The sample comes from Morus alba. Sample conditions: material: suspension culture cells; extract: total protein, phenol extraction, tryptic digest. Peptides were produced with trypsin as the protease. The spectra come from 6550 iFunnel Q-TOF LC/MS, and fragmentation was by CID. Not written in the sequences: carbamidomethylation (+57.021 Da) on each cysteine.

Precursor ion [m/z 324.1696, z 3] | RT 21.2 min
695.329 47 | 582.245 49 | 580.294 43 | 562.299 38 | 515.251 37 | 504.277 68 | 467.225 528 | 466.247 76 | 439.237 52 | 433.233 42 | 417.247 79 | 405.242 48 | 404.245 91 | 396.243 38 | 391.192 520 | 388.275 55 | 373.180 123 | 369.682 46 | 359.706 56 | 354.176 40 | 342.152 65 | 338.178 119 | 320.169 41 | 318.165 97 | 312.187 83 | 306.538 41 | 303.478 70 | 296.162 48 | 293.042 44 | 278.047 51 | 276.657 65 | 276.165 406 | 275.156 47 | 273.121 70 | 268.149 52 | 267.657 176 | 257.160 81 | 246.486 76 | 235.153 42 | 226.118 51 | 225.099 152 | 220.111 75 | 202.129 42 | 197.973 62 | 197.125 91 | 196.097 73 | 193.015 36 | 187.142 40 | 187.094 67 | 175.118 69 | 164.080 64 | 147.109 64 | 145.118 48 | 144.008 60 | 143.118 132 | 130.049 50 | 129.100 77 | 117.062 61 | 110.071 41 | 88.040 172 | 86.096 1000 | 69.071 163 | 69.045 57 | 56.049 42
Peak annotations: 175.118 (y1), 276.165 (y2), 391.192 (y3), 196.097 (y3 2+), 504.277 (y4), 225.099 (b2), 338.178 (b3), 467.225 (b4), 695.329 (b6), 373.180 (y3-H2O), 187.094 (y3-H2O 2+), 433.233 (y7-H2O 2+), 320.169 (b3-H2O), 562.299 (b5-H2O), 318.165 (precursor-H2O 3+), 86.096 (immonium L/I), 88.040 (immonium D), 110.071 (immonium H)
Putative peptide: SHLEIDTR
Confidence: 99%
Alternatives: none in contention
Molecular formula: C40H67N13O15
Mass error: -1.0 ppm
Matched intensity: 55%
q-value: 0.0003
Protein: Ureidoglycolate hydrolase (L484_016363, W9QEA9)
Protein positions: 341-348
Order not fixed by the main ion series: S1-H2